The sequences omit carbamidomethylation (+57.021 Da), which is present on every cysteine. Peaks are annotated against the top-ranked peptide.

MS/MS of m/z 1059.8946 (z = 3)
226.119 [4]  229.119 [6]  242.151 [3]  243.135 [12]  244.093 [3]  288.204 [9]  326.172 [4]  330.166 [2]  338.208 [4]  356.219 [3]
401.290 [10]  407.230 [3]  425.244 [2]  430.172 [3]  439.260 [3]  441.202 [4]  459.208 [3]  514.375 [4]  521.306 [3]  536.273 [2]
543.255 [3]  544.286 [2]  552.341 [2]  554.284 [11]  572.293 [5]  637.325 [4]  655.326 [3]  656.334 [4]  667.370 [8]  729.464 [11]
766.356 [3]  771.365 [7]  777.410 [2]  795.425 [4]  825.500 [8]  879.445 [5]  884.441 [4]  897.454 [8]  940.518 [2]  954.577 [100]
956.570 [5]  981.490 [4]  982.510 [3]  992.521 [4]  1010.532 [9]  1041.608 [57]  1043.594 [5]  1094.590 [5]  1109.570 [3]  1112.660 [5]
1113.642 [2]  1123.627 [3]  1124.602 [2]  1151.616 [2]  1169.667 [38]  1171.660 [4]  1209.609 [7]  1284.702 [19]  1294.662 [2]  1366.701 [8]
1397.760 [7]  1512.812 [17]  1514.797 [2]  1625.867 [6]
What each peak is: 288.20 = y2 +LR, 401.29 = y3 +L, 514.38 = y4 +I, 729.46 = y6 +SQ, 954.58 = y8 +PQ, 1041.61 = y9 +S, 521.31 = y9^2+, 1112.66 = y10 +A, 1169.67 = y11 +G, 1284.70 = y12 +D, 1397.76 = y13 +L, 1512.81 = y14 +D, 1625.87 = y15 +L, 243.14 = b2 +EL, 356.22 = b3 +L, 572.29 = b5 +SE, 897.45 = b8 +PDL, 1010.53 = b9 +L, 1123.63 = b10 +L, 1366.70 = b12 +DQ, 338.21 = b3-H2O, 425.24 = b4-H2O, 554.28 = b5-H2O, 766.36 = b7-H2O, 879.45 = b8-H2O, 992.52 = b9-H2O, 226.12 = int. PQ, 229.12 = int. DL, 242.15 = int. QI, 244.09 = int. DQ, 326.17 = int. PDL, 330.17 = int. LSE, 430.17 = int. DQW, 439.26 = int. PDLL, 543.26 = int. LDQW, 552.34 = int. PDLLL, 667.37 = int. PDLLLD
Sequence: ELLSEPDLLLDQWLDLDGASPQSQILLR (confidence 99%)
PTMs: none
Formula: C142H229N35O47
Calculated mass: 3176.6605 Da
From protein: Extended synaptotagmin-1 isoform X1 (esyt1b, A0A8N7T8M6)
Location: 855-882
Order not fixed by the main ion series: E1-L2, S4-E5, P6-L8, D11-Q12, P21-Q22, S23-Q24, L27-R28

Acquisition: Sample species: Danio rerio. Sample details: material: regenerating mandible tissue. Proteins were proteolysed with trypsin. Note that the instrument was Q Exactive HF. Multiply charged fragments may be listed at their singly charged m/z, since the data were charge-deconvoluted.